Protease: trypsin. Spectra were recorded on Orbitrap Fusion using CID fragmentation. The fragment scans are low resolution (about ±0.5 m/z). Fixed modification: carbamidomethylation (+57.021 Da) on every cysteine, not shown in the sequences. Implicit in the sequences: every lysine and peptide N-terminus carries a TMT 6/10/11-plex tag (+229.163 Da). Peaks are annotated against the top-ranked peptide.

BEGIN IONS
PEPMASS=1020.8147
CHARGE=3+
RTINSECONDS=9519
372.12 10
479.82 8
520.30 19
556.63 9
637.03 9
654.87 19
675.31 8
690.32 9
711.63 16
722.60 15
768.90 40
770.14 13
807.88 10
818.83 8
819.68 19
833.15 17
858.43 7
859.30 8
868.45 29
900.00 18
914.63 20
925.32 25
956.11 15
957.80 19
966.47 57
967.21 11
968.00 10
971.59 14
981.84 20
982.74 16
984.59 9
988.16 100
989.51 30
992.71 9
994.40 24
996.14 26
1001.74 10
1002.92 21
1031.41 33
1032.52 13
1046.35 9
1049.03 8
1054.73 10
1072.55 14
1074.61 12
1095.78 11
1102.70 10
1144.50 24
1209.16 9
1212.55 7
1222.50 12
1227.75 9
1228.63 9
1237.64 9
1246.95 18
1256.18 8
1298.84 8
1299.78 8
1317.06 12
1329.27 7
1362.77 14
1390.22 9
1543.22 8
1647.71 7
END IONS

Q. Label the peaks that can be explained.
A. 520.30 y4; 690.32 y6; 819.68 y7; 1031.41 y9; 1212.55 y10; 994.40 y17 2+; 372.12 b2; 556.63 b4; 914.63 b7; 1074.61 b8; 654.87 b10 2+; 711.63 b11 2+; 768.90 b12 2+; 833.15 b13 2+; 925.32 b15 2+; 1227.75 y11-H3PO4; 1298.84 y12-H3PO4; 1647.71 b13-NH3; 966.47 b16-H3PO4 2+; 1072.55 b18-H3PO4 2+; 1222.50 b21-H3PO4 2+; 988.16 p-H3PO4 3+; 1032.52 y9 13C; 1228.63 y11-H3PO4 13C

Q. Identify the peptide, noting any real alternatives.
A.
- AALANEDCPHIDQALT[+79.9663]PDEGLPFTR, probability 99%

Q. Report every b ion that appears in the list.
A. b2, b4, b7, b8, b10, b11, b12, b13 and b15.

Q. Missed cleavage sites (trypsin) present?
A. Missed cleavages: none.